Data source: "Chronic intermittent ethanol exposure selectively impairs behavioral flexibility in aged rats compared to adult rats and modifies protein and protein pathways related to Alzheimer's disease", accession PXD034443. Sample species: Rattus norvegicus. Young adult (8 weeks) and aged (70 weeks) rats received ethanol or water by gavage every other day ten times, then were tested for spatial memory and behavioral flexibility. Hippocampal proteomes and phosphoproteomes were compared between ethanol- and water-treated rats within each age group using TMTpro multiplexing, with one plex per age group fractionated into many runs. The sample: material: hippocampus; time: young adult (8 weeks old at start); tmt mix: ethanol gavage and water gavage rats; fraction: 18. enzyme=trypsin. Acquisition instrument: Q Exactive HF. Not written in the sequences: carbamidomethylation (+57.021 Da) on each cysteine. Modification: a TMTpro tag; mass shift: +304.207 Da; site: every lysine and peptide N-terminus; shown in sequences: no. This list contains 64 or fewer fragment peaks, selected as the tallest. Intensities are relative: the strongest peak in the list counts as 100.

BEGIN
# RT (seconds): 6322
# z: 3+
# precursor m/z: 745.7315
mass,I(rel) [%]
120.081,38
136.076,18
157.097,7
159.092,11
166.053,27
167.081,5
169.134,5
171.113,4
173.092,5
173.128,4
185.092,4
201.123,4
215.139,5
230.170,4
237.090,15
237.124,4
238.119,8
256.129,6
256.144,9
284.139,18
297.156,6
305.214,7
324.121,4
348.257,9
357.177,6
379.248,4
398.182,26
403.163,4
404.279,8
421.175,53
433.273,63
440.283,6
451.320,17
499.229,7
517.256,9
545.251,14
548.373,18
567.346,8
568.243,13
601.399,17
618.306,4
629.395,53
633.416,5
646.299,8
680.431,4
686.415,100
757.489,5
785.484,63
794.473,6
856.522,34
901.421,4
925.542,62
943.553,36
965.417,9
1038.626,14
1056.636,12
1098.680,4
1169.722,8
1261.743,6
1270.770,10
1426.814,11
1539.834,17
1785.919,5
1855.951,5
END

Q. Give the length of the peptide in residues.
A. The peptide has 18 residues.

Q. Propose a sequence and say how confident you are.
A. QPVGVASIITPWNFPSAM[Oxidation] [0.99]

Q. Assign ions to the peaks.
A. 120.08 (imm. F) | 157.10 (internal VG) | 159.09 (imm. W) | 166.05 (y1) | 167.08 (internal PS-H2O) | 171.11 (internal VA) | 173.09 (y2-CH4SO) | 173.13 (internal SI-CO) | 185.09 (internal PS) | 201.12 (internal SI) | 215.14 (internal IT) | 237.09 (y2) | 238.12 (internal PSA-H2O) | 256.13 (internal PSA) | 256.14 (internal PW-CO) | 284.14 (internal PW) | 305.21 (cleaved tag) | 324.12 (y3) | 357.18 (y4-CH4SO) | 398.18 (internal PWN) | 403.16 (y4-H2O) | 421.18 (y4) | 433.27 (b1) | 499.23 (internal TPWN) | 545.25 (internal PWNF) | 568.24 (y5) | 601.40 (a3) | 629.40 (b3) | 686.42 (b4) | 757.49 (a5) | 785.48 (b5) | 856.52 (b6) | 901.42 (y8-CH4SO) | 925.54 (b7-H2O) | 943.55 (b7) | 965.42 (y8) | 1038.63 (b8-H2O) | 1056.64 (b8) | 1169.72 (b9) | 1270.77 (b10)

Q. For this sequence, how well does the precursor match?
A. The theoretical value, m/z 745.7316, yields a relative error of -0.2 ppm.

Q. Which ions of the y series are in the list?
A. y1, y2, y3, y4, y5 and y8.